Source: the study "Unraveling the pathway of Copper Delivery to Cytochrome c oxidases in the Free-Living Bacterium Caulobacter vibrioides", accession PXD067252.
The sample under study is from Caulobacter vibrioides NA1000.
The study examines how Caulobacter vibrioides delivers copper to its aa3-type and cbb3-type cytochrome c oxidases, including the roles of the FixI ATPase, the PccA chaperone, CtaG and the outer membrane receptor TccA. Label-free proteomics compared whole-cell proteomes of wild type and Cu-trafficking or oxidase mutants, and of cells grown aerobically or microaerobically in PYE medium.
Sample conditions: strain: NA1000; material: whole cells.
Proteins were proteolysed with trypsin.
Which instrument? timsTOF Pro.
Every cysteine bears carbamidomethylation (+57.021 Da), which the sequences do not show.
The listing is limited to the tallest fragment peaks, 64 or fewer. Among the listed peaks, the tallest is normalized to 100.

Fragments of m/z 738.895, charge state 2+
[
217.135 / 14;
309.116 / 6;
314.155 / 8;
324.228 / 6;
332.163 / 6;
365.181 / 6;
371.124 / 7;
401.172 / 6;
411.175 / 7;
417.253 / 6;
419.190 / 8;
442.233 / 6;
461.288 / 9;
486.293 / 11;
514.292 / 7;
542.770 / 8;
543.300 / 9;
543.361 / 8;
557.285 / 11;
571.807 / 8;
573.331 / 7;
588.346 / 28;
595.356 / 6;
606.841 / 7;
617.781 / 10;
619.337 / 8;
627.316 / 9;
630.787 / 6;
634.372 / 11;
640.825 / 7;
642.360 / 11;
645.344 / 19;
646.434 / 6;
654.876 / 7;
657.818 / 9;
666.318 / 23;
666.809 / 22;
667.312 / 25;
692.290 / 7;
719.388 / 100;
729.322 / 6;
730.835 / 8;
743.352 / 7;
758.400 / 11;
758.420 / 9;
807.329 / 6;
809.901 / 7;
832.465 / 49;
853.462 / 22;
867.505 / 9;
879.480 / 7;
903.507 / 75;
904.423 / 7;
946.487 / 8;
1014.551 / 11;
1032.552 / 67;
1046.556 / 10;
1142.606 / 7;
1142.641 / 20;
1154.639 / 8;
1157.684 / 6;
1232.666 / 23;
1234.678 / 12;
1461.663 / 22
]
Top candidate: MLSLEALMQTLAR, 0.90
Molecular formula: C63H113N17O19S2 | Explained intensity: 42% | Cleavages seen: 7 of 12 | Precursor neutral mass: 1475.775 Da | Order taken from the database: M1-L2, Q9-R13
Labelled peaks: y5 588.346; y6 719.388; y7 832.465; y8 903.507; y9 1032.552; y11 1232.666; b3 332.163; b3-H2O 314.155; b6-H2O 627.316; a2 217.135